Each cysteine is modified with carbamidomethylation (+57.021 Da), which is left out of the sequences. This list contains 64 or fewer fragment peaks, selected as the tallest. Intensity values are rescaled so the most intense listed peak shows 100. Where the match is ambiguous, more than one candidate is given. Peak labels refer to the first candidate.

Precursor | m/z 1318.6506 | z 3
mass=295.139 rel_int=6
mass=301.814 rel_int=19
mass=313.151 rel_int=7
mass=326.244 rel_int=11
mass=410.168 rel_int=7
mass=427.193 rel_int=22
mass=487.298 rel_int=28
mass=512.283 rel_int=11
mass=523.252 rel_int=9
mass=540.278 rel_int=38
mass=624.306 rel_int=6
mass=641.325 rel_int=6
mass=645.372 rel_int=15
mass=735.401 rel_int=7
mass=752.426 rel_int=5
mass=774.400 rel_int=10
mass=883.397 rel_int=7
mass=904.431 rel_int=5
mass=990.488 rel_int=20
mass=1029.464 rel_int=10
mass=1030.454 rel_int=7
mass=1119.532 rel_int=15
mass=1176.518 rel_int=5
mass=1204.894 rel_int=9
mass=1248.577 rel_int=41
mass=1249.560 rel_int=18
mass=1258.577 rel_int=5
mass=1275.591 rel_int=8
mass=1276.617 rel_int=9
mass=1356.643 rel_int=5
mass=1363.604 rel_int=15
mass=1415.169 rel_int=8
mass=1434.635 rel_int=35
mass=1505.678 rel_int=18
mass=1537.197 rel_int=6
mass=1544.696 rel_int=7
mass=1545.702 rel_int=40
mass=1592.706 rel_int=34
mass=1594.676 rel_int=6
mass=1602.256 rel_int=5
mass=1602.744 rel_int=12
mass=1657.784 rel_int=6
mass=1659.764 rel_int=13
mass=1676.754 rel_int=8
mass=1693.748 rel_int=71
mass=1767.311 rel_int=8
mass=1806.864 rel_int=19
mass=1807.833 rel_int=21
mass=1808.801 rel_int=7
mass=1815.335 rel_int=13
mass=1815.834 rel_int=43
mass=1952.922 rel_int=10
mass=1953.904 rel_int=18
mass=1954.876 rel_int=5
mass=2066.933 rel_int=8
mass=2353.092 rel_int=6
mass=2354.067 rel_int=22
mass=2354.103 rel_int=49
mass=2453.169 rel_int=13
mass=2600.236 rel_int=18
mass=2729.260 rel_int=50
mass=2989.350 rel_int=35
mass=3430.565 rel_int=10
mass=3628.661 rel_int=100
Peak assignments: 295.14 = internal-PTN-18 | 313.15 = internal-PTN | 326.24 = b3 | 427.19 = internal-PTNN | 487.30 = y4 | 540.28 = internal-PTNNI | 641.33 = internal-PTNNIT | 645.37 = y6 | 735.40 = b7-17 | 752.43 = b7 | 774.40 = y7 | 990.49 = y9 | 1119.53 = y10 | 1248.58 = y11 | 1356.64 = y25-17^2 | 1363.60 = y12 | 1434.64 = y13 | 1505.68 = y14 | 1592.71 = y15 | 1676.75 = y16-17 | 1693.75 = y16 | 1806.86 = y17 | 1953.90 = y18 | 2354.10 = y22 | 2453.17 = y23 | 2600.24 = y24 | 2729.26 = y25 | 3430.57 = y31 | 3628.66 = y33
Proposed peptide: VILPTNNITCVEFVGTELFITSAADEESEEGTPSRK, probability 0.99
Mods: only the fixed ones; Precursor mass error: +1.2 ppm; Cleavages seen: 20 of 35; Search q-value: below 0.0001; From protein: SMP-30/Gluconolactonase/LRE-like region domain-containing protein (SMACR_06488, A0A8S8ZM65); Taxon: Sordaria macrospora; Precursor neutral mass: 3952.930 Da; Order taken from the database: V1-L3, P4-T5, I8-V11, G15-L18, S28-E29, G31-T32, P33-K36

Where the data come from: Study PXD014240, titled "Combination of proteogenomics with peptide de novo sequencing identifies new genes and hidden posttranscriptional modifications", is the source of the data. Organism of origin: Sordaria macrospora. The sample: strain: R19027 (wild type); genotype: wild type; genome: PRJNA391581; material: mycelium; time: 7 days; medium: BMM liquid medium; method: trypsin digestion, pH 8. Proteins were digested with trypsin.